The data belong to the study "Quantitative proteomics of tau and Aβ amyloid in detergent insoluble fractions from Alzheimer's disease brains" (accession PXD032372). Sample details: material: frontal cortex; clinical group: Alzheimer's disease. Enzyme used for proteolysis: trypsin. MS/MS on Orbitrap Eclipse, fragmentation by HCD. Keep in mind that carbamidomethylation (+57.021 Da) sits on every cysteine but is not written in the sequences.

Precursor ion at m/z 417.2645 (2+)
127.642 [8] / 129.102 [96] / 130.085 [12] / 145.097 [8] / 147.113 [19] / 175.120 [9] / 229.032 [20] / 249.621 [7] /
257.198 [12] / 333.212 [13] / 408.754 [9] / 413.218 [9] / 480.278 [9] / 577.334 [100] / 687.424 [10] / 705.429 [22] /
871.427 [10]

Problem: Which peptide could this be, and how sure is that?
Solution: KKPFSVK
Estimated confidence: very high

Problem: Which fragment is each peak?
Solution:
147.113 y1
333.212 y3
480.278 y4
577.334 y5
705.429 y6
257.198 b2
687.424 b6
129.102 y1-H2O
130.085 y1-NH3
408.754 p-NH3 2+

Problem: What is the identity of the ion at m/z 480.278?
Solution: m/z 480.278 is identified as y4, representing the last 4 residues (FSVK), charge 1+.

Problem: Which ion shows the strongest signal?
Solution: The identity of the m/z 577.334 peak is y5: the last 5 residues (PFSVK), charge 1+.